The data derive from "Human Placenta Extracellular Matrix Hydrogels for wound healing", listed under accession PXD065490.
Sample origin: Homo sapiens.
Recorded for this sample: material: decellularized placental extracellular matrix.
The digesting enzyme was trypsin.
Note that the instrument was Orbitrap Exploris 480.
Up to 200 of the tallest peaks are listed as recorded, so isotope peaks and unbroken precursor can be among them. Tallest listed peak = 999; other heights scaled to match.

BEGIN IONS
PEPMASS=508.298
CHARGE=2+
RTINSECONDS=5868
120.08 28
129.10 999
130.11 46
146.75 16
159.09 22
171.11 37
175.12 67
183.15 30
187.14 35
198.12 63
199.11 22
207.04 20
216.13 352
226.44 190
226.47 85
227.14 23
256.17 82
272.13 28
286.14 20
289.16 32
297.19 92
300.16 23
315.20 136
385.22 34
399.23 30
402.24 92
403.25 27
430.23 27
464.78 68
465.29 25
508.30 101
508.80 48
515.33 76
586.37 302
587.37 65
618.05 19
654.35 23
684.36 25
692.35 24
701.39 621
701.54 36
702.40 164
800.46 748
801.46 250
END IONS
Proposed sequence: SKVDAILNR (prob. 99%)
Formula: C43H78N14O14; Monoisotopic mass: 1014.5822 Da; Matched intensity: 67%; Backbone bonds with an ion: 8 of 8; Peptide ends: one end was not made by the enzyme; Residues whose order the peaks leave open: none
What each peak is:
800.46,y_7
701.39,y_6
216.13,b_2
586.37,y_5
801.46,y_7 isotope
702.40,y_6 isotope
315.20,b_3
508.30,p++
402.24,y_3
297.19,b_3-H2O
515.33,y_4
464.78,y_8++
175.12,y_1
587.37,y_5 isotope
198.12,b_2-H2O
508.80,p++ isotope
385.22,y_3-NH3
289.16,y_2
399.23,internal-VDAI
272.13,y_2-NH3
403.25,y_3 isotope
430.23,b_4
684.36,y_6-NH3
465.29,y_8++ isotope
300.16,internal-DAI
199.11,b_2-NH3
286.14,internal-VDA